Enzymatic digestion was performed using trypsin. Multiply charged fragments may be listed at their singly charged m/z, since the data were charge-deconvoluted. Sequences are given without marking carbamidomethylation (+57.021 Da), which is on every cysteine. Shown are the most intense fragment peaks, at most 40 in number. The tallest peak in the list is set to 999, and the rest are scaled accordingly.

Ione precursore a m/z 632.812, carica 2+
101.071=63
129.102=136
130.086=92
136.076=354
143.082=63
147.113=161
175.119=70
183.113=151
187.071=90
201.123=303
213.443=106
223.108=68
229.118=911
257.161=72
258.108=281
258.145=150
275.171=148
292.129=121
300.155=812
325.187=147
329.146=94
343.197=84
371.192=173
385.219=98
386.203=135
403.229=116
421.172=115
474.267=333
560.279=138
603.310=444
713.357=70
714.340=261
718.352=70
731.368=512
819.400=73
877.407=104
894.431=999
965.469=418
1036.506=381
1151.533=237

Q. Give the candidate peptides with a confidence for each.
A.
  LDAAYQEAQQK [almost certain]

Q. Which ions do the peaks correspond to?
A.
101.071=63 imm(Q)
129.102=136 y(1)-H2O+
130.086=92 y(1)-NH3+
136.076=354 imm(Y)
143.082=63 int(AA)
147.113=161 y(1)+
175.119=70 ?
183.113=151 ?
187.071=90 int(DA)
201.123=303 a(2)+
213.443=106 ?
223.108=68 ?
229.118=911 b(2)+
257.161=72 y(2)-H2O+
258.108=281 int(QE)
258.145=150 y(2)-NH3+
275.171=148 y(2)+
292.129=121 int(YQ)
300.155=812 b(3)+
325.187=147 ?
329.146=94 int(QEA)
343.197=84 a(4)+
371.192=173 b(4)+
385.219=98 y(3)-H2O+
386.203=135 y(3)-NH3+
403.229=116 y(3)+
421.172=115 int(YQE)
474.267=333 y(4)+
560.279=138 ?
603.310=444 y(5)+
713.357=70 y(6)-H2O+
714.340=261 y(6)-NH3+
718.352=70 ?
731.368=512 y(6)+
819.400=73 ?
877.407=104 y(7)-NH3+
894.431=999 y(7)+
965.469=418 y(8)+
1036.506=381 y(9)+
1151.533=237 y(10)+

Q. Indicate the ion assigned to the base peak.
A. The ion observed at m/z 894.431 is y(7)+. It represents the last 7 residues (YQEAQQK), charge 1+.

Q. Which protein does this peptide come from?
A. YTH domain-containing family protein (LOC104245894, A0A1U7YKX5, Nicotiana sylvestris), residues 474 to 484; the same sequence is also encoded elsewhere (other genes: 5).